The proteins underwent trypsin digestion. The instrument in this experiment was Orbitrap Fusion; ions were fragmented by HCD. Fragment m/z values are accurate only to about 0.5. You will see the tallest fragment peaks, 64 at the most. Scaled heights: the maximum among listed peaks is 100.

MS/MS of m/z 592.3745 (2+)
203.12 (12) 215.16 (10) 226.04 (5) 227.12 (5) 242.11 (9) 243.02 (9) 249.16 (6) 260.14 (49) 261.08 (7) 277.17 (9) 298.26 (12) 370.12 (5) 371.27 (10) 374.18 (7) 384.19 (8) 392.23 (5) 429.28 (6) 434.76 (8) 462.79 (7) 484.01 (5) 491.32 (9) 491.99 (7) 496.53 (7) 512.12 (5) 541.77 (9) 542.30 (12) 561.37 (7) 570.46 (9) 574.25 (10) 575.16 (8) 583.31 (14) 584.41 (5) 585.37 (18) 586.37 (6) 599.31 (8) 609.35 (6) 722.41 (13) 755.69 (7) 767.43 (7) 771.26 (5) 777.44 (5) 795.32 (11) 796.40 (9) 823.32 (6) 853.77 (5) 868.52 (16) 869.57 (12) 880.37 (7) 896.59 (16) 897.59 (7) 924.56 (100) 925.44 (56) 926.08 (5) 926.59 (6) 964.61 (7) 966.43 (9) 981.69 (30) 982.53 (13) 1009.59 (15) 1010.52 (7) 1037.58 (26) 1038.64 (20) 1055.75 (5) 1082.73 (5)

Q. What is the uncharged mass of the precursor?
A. It comes to 1182.734 Da, via (m/z − 1.00728) × 2.

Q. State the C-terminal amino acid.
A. K, lysine.

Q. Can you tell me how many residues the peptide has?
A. 10 residues in total.

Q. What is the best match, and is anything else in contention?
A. TTLLRPIELK (prob. 0.99)

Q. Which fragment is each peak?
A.
203.12 b2
242.11 y2-H2O
260.14 y2
298.26 b3-H2O
371.27 y3-H2O
429.28 b4
434.76 y7++
491.32 y8++
542.30 y9++
583.31 prec-H2O++
585.37 b5
586.37 b5 M+1
599.31 y5
777.44 b7-H2O
868.52 y7
896.59 a8
924.56 b8
925.44 b8 M+1
964.61 y8-NH3
981.69 y8
982.53 y8 M+1
1009.59 a9
1037.58 b9
1038.64 b9 M+1
1082.73 y9

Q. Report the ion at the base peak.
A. The m/z 924.56 peak is b8, meaning the first 8 residues (TTLLRPIE), charge 1+.

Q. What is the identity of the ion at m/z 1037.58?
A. mz=1037.58; ion=b9; description=the first 9 residues (TTLLRPIEL), charge 1+

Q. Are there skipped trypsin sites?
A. None.